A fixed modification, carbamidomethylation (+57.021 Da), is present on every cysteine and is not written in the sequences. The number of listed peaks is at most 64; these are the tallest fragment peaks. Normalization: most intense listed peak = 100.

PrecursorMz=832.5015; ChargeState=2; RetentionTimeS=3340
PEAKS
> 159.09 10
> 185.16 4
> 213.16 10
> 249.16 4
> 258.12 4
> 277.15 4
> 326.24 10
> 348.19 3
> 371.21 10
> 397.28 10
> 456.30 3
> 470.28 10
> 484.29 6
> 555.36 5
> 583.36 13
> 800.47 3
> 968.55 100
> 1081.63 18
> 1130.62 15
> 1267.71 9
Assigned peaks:
* 968.55 = y10
* 1081.63 = y11
* 583.36 = b5
* 397.28 = b4
* 213.16 = b2
* 371.21 = internal LAW
* 159.09 = immonium W
* 326.24 = b3
* 1267.71 = y12
* 484.29 = internal LLAW
* 185.16 = a2
* 258.12 = internal AW
* 800.47 = y8
Assignment: VLLAWLPAGTPIIGSR
Chance of being right: 90%
Competing matches: none found
Modified residues: none
Chemical formula: C79H130N20O19
Matched intensity: 83%
Source protein: DUF402 domain-containing protein (RAM_11090, A0A9R0U7K4)
Position in protein: 27-42
Order not fixed by the main ion series: V1-L2, P7-A8, G9-R16

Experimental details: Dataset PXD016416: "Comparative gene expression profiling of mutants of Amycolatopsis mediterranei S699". Species sampled: Amycolatopsis mediterranei S699. The sample: material: cells. Proteolytic enzyme: trypsin. Measured on Q Exactive.